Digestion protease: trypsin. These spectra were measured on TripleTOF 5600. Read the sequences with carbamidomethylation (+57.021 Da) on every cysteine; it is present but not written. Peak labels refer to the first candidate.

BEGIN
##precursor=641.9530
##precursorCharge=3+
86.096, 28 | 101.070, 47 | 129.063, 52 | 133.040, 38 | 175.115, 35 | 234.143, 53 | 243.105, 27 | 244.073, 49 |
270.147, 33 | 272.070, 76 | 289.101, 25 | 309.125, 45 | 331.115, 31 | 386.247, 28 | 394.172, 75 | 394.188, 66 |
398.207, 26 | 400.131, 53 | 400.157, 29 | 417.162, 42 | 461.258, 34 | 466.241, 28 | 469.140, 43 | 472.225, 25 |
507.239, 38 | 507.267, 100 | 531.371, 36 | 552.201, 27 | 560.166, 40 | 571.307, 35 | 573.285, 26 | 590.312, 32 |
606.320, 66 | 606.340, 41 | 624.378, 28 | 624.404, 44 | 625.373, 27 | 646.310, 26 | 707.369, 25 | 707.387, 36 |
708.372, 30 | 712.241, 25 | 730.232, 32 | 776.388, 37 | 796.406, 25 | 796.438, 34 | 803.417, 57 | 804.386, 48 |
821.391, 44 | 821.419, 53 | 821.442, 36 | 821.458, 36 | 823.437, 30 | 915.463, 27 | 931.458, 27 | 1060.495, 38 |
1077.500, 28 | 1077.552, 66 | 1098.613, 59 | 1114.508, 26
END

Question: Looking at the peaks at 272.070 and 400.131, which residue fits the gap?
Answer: The difference is 128.061, which corresponds to glutamine (Q), residue mass 128.059.

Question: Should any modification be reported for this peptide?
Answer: Reportable modification: yes; cyclisation to pyroglutamate on the N-terminus.

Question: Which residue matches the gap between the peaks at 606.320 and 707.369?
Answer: With a residue mass of 101.048, threonine (T) matches the gap of 101.049.

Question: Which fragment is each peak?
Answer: 86.096 [L/I immonium]; 101.070 [Q immonium]; 234.143 [y2]; 244.073 [a2]; 272.070 [b2]; 394.172 [y3]; 400.131 [b3]; 466.241 [y8-18^2]; 507.267 [y4]; 560.166 [b4]; 606.320 [y5]; 707.369 [y6]; 730.232 [b6-18]; 803.417 [y7-18]; 804.386 [y7-17]; 821.419 [y7]; 931.458 [y8-18]; 1060.495 [y10-17]; 1077.552 [y10]

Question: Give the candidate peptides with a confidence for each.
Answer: [Gln->pyro-Glu]-QCQCTSVGAQNTVICSK
Reliability: very high

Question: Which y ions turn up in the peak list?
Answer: y2, y3, y4, y5, y6, y7 and y10.

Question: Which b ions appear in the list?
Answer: b2, b3 and b4.

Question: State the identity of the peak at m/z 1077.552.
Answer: Ion y10 is the peak at m/z 1077.552: the last 10 residues (GAQNTVICSK), charge 1+.